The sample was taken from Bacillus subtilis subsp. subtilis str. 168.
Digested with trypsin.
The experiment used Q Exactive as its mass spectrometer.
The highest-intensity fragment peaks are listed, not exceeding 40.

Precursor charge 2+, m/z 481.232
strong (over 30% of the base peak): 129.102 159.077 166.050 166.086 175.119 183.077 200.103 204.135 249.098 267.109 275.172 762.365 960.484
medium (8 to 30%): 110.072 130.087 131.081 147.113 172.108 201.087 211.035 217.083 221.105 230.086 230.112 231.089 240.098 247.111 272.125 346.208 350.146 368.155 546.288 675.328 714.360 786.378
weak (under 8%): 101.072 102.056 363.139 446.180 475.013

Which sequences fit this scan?
AQSEAEAAGK (99%)

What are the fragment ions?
[(101.072, "imm. Q"), (102.056, "imm. E"), (129.102, "y1-H2O"), (130.087, "y1-NH3"), (147.113, "y1"), (172.108, "a2"), (183.077, "b2-NH3"), (200.103, "b2"), (204.135, "y2"), (272.125, "int AEA"), (275.172, "y3"), (346.208, "y4"), (546.288, "y6"), (675.328, "y7"), (762.365, "y8")]

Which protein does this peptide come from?
Isocitrate dehydrogenase [NADP] (icd, P39126), residues 269 to 278.

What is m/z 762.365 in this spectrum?
The peak at m/z 762.365 comes from y8, that is, the last 8 residues (SEAEAAGK), charge 1+.

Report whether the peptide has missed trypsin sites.
Zero.

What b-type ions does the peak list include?
b2.